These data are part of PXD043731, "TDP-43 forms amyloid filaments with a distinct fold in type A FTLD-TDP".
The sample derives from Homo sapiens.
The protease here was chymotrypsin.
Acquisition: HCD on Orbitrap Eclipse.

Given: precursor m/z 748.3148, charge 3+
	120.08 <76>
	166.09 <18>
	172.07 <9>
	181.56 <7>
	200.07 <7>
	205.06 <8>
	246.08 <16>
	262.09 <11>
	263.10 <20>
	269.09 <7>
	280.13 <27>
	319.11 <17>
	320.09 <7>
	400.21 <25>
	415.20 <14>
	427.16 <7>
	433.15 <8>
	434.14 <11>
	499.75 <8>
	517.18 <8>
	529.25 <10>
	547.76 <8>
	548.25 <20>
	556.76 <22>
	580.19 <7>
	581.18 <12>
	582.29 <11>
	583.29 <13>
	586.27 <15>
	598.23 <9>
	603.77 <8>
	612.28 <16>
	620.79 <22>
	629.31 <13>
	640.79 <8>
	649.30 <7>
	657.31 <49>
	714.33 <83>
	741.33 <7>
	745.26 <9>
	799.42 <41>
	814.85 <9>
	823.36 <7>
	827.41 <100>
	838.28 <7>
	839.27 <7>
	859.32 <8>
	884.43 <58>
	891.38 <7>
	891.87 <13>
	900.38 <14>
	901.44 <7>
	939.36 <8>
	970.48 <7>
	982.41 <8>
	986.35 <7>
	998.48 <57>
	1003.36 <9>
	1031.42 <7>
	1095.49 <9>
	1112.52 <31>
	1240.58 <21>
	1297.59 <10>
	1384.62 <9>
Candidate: GNSRGGGAGLGNNQGSNM(+15.99)GGGM(+15.99)NF, near certain
Mods: oxidation on M18 and oxidation on M22; Monoisotopic mass: 2241.9240 Da; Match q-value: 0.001; Organism: Homo sapiens; Measured neutral mass: 2241.923 Da; Order not fixed by the main ion series: G1-N2, S3-R4
Peaks accounted for: 120.08: immonium F | 166.09: y1 | 172.07: b2 | 205.06: internal-M(+15.99)G | 262.09: internal-NM(+15.99) | 263.10: y2-NH3 | 280.13: y2 | 319.11: internal-NM(+15.99)G | 415.20: b4 | 427.16: y3 | 499.75: b12++ | 529.25: b6 | 547.76: b13-H2O++ | 548.25: b13-NH3++ | 556.76: b13++ | 586.27: b7 | 598.23: y6 | 612.28: b14-NH3++ | 620.79: b14++ | 629.31: a8 | 640.79: b15-NH3++ | 649.30: b15++ | 657.31: b8 | 714.33: b9 | 741.33: b17-NH3++ | 745.26: y7 | 799.42: a10 | 814.85: b18-NH3++ | 823.36: b18++ | 827.41: b10 | 884.43: b11 | 900.38: b21-NH3++ | 939.36: y10-CH4SO | 970.48: a12 | 982.41: b22++ | 998.48: b12 | 1003.36: y10 | 1095.49: b13-NH3 | 1112.52: b13 | 1240.58: b14 | 1297.59: b15 | 1384.62: b16